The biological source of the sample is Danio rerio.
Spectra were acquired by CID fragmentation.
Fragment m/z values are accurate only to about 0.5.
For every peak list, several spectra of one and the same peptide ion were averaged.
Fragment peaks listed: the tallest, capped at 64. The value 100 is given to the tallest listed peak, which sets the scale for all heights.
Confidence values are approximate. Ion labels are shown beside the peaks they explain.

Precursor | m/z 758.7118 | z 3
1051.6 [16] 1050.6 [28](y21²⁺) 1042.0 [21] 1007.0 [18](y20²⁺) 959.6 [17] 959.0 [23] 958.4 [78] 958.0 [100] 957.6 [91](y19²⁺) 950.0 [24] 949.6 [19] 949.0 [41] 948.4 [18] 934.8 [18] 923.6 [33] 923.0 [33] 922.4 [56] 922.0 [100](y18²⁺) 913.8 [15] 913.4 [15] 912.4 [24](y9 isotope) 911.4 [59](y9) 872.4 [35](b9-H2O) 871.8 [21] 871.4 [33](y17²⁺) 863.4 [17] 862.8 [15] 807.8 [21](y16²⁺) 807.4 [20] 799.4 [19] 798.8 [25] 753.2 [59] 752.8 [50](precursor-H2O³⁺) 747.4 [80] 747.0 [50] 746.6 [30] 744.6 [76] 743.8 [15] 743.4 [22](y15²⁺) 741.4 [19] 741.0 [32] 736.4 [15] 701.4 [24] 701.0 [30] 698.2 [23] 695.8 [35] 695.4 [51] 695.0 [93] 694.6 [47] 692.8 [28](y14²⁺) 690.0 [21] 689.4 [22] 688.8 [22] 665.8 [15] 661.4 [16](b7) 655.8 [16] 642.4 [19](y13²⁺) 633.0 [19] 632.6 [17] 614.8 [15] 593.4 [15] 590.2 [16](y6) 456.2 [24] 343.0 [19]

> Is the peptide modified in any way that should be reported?
No.

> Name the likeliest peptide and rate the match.
SSSVATQQTTVSSVPSHPSTTGK [0.99]

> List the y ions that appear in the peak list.
y6, y9, y13, y14, y15, y16, y17, y18, y19, y20 and y21.

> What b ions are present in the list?
b7.

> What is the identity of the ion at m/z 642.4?
The identity of the m/z 642.4 peak is y13²⁺: the last 13 residues (VSSVPSHPSTTGK), charge 2+.